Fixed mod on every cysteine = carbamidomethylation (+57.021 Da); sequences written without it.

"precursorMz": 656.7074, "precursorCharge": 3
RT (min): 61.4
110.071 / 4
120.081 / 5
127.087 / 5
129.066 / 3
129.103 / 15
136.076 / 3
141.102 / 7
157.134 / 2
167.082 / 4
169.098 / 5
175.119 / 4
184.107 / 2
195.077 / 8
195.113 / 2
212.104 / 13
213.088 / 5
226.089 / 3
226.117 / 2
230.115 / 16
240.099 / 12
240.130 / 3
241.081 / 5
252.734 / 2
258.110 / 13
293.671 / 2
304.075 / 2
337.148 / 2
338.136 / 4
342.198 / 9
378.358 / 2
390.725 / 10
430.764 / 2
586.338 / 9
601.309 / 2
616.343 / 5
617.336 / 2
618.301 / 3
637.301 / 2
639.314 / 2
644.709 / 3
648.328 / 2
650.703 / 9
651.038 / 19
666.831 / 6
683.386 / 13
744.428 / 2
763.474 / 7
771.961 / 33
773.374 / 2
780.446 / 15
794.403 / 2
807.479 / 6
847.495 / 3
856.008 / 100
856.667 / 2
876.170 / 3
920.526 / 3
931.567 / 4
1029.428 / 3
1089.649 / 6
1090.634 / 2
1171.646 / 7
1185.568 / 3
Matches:
1. QEPAPSLRPVLPPPSGGIR	confident, 99%
Elemental formula: C88H146N26O25
Theoretical neutral mass: 1967.0952 Da
Mass error: +2.6 ppm
Intensity explained: 69%
Cleavages seen: 9 of 18
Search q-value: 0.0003
Protein's organism: Pogona vitticeps
Neutral mass: 1967.100 Da
Annotated peaks:
internal-PA-CO: 141.102
internal-PA: 169.098
y1: 175.119
internal-PP: 195.113
a2: 230.115
b2-H2O: 240.099
b2-NH3: 241.081
b2: 258.110
y6++: 293.671
b3-H2O: 337.148
b3-NH3: 338.136
y7++: 342.198
y8++: 390.725
y6: 586.338
precursor-H2O+++: 650.703
precursor-NH3+++: 651.038
y7: 683.386
y15++: 771.961
y8: 780.446
y16++: 807.479
y17-NH3++: 847.495
y17++: 856.008
y18++: 920.526
y11: 1089.649
b11-NH3: 1171.646

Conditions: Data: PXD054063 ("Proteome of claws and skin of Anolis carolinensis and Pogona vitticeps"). The study covers Anolis carolinensis and Pogona vitticeps. Experimental condition: material: back skin. The protease here was trypsin. The spectra come from Orbitrap Exploris 480, and fragmentation was by HCD.